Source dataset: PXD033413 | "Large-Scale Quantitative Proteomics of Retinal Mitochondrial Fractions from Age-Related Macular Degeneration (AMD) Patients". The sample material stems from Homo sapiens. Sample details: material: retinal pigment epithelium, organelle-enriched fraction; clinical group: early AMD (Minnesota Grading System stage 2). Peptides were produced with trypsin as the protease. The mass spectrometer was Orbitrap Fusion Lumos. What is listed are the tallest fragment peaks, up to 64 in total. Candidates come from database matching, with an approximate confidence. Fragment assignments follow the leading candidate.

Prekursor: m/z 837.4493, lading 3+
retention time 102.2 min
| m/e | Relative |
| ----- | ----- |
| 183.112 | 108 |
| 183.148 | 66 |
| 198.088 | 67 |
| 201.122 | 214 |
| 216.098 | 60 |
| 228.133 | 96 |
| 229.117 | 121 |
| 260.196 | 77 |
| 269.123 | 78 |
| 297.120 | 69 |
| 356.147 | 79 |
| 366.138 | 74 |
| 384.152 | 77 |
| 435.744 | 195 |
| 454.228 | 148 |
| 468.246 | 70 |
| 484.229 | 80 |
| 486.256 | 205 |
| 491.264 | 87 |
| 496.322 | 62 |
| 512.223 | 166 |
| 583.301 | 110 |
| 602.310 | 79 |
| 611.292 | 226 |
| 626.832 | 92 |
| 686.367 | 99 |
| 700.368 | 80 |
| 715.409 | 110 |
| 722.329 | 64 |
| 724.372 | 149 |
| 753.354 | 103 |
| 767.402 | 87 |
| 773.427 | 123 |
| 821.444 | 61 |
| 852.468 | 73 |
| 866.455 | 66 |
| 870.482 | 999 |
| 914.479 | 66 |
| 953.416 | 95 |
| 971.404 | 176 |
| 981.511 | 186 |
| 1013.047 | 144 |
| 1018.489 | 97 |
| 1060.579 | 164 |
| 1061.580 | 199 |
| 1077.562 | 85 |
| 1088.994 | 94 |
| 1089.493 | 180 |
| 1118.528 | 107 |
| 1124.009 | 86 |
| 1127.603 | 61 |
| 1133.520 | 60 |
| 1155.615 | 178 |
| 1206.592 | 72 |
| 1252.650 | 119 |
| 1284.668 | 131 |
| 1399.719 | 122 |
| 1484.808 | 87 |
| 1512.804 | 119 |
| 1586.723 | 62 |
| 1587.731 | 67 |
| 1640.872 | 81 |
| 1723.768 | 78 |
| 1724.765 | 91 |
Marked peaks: y2+ +LK (260.196), y4+ +HV (496.322), y7+ +GGY (773.427), y8+ +P (870.482), y8++ (435.744), y18++ (1013.047), y19++ +E (1077.562), b2+ +DL (229.117), b4+ +KE (486.256), b5+ +P (583.301), b11+ (1252.650), b11++ (626.832), b12+ +F (1399.719), b12++ (700.368), b13+ +L (1512.804), b14+ +Q (1640.872), y9-NH3+ (981.511), y9-NH3++ (491.264), b4-H2O+ (468.246), a2+ (201.122), a13+ (1484.808), internal-PGGYH (512.223), internal-PGGYHV (611.292)
Proposed sequence: DLKEPDRIVGEFLQPGGYHVLK - 0.99
Mods: none
Explained intensity: 49%
Bond coverage: 11 of 21
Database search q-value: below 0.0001
Protein: Squalene monooxygenase (SQLE, Q14534)
Protein positions: 155-176
Taxon: Homo sapiens
Stretches of unproven order: D1-L2, D6-E11, G16-Y18, H19-V20, L21-K22